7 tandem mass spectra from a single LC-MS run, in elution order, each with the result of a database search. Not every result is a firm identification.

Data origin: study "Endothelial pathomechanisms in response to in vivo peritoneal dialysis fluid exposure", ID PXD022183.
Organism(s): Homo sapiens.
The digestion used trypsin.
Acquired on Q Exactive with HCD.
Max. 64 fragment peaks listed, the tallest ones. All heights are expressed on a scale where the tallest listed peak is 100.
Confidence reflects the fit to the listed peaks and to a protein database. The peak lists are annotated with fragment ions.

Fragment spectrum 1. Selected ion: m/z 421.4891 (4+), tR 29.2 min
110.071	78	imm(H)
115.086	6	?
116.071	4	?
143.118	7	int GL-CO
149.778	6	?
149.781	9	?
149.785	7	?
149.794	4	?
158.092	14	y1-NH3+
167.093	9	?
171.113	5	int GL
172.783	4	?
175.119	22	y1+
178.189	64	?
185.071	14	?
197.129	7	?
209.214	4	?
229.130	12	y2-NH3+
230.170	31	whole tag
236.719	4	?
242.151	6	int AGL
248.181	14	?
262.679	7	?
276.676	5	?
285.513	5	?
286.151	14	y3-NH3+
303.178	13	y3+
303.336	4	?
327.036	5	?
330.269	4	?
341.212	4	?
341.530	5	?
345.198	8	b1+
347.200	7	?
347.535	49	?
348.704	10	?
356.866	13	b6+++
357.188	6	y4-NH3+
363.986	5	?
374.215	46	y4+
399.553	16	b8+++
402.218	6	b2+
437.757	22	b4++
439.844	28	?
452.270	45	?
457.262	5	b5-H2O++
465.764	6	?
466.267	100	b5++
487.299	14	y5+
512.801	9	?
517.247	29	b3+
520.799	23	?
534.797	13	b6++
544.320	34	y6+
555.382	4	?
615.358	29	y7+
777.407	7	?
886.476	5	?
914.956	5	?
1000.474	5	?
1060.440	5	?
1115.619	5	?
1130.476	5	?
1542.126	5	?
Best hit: (tmt)-N(deam)GDK(tmt)GHAGLAGAR
Confidence: 99%
Modified residues: a TMT 6/10/11-plex tag on the N-terminus, deamidation on N1 and a TMT 6/10/11-plex tag on K4
Elemental formula: C65[13C]8H121N21[15N]2O22
Theoretical neutral mass: 1681.9266 Da
Bonds covered: 11 of 12
From protein: Collagen alpha-2(I) chain (COL1A2, P08123)
Location: 507-519
Species: Homo sapiens

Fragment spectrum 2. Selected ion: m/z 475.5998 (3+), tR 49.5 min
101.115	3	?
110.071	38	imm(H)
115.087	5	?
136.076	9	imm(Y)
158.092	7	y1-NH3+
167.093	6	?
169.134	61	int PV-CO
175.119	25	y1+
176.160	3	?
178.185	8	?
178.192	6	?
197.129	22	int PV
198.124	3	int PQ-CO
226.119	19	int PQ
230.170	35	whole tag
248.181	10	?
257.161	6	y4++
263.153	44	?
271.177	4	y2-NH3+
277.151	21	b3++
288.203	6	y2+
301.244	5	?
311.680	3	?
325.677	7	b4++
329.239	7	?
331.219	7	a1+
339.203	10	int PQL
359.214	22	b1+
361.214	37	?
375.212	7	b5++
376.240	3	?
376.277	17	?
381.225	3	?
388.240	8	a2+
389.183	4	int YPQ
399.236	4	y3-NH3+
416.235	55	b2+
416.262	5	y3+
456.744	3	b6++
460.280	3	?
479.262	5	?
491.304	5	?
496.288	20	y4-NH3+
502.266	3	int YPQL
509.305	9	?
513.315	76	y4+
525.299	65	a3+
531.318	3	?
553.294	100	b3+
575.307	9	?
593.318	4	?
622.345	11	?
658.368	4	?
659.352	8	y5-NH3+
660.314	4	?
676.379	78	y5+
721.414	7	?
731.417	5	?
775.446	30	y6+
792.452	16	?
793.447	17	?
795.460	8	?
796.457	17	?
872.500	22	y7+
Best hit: (tmt)-EGHPVYPQLR
Confidence: 99%
Modified residues: a TMT 6/10/11-plex tag on the N-terminus
Elemental formula: C62[13C]4H102N17[15N]O17
Theoretical neutral mass: 1423.7775 Da
Bonds covered: 9 of 9
From protein: BAG family molecular chaperone regulator 3 (BAG3, O95817)
Location: 81-90
Species: Homo sapiens

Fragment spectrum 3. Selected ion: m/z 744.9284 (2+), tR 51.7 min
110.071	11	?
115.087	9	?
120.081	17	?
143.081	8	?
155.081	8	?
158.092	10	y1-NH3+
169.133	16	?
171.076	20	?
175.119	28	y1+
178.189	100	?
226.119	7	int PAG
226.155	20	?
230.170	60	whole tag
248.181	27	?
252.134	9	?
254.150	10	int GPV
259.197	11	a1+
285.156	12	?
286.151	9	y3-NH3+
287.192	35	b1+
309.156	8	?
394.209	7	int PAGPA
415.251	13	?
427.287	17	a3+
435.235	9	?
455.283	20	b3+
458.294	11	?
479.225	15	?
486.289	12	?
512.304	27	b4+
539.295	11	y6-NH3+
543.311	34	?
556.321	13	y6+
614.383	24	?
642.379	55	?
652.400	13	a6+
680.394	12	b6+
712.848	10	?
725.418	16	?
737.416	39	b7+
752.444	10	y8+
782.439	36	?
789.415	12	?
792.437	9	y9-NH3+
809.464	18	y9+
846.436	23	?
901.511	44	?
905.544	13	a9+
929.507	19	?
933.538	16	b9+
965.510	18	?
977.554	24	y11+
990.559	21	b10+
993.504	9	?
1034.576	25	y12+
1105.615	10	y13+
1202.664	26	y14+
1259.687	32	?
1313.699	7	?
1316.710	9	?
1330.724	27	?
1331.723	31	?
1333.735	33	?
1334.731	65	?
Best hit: (tmt)-GPAGPAGPVGPVGAR
Confidence: 99%
Modified residues: a TMT 6/10/11-plex tag on the N-terminus
Elemental formula: C63[13C]4H110N19[15N]O18
Theoretical neutral mass: 1487.8412 Da
Bonds covered: 9 of 14
From protein: Collagen alpha-1(I) chain (COL1A1, P02452)
Location: 1070-1084
Species: Homo sapiens
Cleavage: one end was not made by the enzyme

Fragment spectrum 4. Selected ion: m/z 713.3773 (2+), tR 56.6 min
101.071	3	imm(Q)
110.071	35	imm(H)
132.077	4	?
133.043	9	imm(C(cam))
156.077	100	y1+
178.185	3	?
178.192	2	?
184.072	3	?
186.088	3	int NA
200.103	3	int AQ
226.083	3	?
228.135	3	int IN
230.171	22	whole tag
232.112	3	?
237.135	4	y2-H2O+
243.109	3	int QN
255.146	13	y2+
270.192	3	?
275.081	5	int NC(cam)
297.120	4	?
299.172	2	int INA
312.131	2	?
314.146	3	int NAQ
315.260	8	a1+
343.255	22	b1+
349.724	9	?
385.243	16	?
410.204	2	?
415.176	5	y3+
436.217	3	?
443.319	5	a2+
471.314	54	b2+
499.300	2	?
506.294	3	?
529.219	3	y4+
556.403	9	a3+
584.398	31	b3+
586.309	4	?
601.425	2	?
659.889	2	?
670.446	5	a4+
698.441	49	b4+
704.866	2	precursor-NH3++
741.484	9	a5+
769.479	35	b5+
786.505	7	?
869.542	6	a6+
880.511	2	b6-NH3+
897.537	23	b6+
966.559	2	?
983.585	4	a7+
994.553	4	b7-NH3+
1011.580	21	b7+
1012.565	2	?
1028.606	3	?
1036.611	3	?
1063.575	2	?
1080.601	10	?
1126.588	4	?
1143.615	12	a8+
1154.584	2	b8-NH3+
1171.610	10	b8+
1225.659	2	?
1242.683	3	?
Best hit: (tmt)-LQINAQNC(cam)VH
Confidence: 99%
Modified residues: a TMT 6/10/11-plex tag on the N-terminus and carbamidomethylation on C8
Elemental formula: C57[13C]4H101N18[15N]O18S
Theoretical neutral mass: 1424.7397 Da
Bonds covered: 9 of 9
From protein: Electron transfer flavoprotein-ubiquinone oxidoreductase, mitochondrial (ETFDH, Q16134)
Location: 579-588
Species: Homo sapiens
Cleavage: one end was not made by the enzyme

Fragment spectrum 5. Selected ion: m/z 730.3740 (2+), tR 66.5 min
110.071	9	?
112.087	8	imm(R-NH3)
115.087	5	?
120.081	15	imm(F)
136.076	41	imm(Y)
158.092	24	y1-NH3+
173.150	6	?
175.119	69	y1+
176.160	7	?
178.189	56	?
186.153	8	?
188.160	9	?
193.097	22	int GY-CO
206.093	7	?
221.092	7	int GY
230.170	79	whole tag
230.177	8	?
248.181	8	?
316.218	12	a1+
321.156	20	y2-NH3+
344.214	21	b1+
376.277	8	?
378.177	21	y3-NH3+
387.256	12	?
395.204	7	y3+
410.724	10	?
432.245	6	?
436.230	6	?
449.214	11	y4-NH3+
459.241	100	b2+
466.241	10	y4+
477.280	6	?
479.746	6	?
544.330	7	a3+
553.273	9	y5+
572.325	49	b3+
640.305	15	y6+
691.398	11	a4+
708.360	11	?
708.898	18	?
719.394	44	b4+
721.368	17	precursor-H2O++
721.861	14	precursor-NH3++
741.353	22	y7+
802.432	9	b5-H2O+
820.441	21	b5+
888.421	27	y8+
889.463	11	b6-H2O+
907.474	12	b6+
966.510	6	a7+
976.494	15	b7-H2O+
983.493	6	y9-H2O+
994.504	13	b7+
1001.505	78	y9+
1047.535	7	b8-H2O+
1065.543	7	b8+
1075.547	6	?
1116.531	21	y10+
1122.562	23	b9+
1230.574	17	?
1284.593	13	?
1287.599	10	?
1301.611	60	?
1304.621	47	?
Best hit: (tmt)-NN(deam)LFTSSAGYR
Confidence: 99%
Modified residues: a TMT 6/10/11-plex tag on the N-terminus and deamidation on N2
Elemental formula: C61[13C]4H99N16[15N]O21
Theoretical neutral mass: 1458.7306 Da
Bonds covered: 10 of 10
From protein: Collagen alpha-3(VI) chain (COL6A3, P12111)
Location: 534-544
Species: Homo sapiens

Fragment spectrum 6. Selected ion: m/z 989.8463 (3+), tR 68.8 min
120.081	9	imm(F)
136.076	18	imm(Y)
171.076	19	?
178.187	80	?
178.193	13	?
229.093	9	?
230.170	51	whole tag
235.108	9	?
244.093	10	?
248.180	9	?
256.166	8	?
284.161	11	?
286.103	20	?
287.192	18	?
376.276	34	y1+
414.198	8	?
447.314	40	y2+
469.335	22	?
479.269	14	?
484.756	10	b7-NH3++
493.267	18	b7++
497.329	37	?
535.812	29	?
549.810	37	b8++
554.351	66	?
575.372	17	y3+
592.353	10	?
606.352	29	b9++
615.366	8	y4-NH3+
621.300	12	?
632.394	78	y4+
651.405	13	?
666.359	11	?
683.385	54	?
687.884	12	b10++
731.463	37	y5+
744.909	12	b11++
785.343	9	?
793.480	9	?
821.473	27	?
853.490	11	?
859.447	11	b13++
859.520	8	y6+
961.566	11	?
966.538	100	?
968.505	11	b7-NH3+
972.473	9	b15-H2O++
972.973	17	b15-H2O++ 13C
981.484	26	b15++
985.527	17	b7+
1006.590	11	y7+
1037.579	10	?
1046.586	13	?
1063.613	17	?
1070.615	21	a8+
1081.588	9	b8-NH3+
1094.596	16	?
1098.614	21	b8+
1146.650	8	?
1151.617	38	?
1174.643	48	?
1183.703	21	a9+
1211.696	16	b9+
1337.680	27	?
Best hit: (tmt)-TSRPENAIIYNNN(deam)EDFQVGQAK(tmt)
Confidence: 55%
Close rivals: (tmt)-TSRPENAIIYNN(deam)NEDFQVGQAK(tmt) (confidence 40%)
From protein: Transketolase (TKT, P29401)
Location: 472-493
Species: Homo sapiens

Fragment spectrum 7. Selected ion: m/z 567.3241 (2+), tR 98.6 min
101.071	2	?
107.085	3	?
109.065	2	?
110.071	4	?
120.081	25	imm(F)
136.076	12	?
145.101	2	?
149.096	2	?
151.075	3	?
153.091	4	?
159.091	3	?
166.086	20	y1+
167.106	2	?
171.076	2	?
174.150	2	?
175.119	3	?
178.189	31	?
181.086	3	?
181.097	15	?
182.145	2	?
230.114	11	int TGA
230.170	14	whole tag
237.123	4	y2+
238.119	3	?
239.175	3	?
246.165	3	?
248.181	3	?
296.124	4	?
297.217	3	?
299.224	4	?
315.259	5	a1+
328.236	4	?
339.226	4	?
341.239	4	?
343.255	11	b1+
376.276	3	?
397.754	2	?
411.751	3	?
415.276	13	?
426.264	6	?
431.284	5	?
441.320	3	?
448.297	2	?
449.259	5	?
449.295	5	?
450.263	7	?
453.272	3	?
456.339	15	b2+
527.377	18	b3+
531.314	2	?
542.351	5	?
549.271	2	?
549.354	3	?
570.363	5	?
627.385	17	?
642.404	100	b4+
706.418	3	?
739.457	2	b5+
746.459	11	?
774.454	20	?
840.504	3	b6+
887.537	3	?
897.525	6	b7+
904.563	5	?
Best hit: (tmt)-LLADPTGAF
Confidence: 99%
Modified residues: a TMT 6/10/11-plex tag on the N-terminus
Elemental formula: C50[13C]4H85N10[15N]O15
Theoretical neutral mass: 1132.6331 Da
Bonds covered: 8 of 8
From protein: Peroxiredoxin-5, mitochondrial (PRDX5, P30044)
Location: 149-157
Species: Homo sapiens
Cleavage: one end was not made by the enzyme